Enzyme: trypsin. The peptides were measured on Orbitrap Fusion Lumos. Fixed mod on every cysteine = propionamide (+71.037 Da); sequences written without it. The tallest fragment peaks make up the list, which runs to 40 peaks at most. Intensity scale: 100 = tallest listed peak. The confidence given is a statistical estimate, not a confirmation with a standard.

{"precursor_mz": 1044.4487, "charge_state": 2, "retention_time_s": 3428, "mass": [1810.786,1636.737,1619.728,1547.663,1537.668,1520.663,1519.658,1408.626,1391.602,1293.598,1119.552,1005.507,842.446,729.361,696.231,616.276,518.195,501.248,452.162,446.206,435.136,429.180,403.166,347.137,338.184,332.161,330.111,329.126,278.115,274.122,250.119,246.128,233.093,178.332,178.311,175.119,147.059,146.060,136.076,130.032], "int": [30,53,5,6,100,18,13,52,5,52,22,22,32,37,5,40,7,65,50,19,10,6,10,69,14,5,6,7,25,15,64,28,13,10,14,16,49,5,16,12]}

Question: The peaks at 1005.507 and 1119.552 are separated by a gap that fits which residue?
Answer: gap=114.045; residue=asparagine (N); residue mass=114.043

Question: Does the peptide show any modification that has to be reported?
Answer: No, there is none to report.

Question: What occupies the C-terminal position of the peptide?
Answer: R, arginine.

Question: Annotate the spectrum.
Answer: 1537.668 [y11]; 501.248 [y3]; 250.119 [a2]; 1636.737 [y12]; 1293.598 [y9]; 1408.626 [y10]; 452.162 [b3]; 616.276 [y4]; 729.361 [y5]; 842.446 [y6]; 1810.786 [y13]; 246.128 [int(CV-CO)]; 278.115 [b2]; 1119.552 [y8]; 1005.507 [y7]; 1520.663 [y11-H2O M+1]; 175.119 [y1]; 136.076 [Y immonium]; 274.122 [int(CV)]; 338.184 [y2]; 1519.658 [y11-H2O]; 403.166 [int(CVE)]; 435.136 [b3-NH3]; 518.195 [int(CVED)]; 1391.602 [y10-NH3]

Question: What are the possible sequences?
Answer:
1. NYCVEDCNYLLDYYR: 0.99

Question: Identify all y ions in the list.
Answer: y1, y2, y3, y4, y5, y6, y7, y8, y9, y10, y11, y12 and y13.

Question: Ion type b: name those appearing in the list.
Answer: b2 and b3.

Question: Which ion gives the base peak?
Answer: m/z 1537.668, ion y11, the last 11 residues (EDCNYLLDYYR), charge 1+.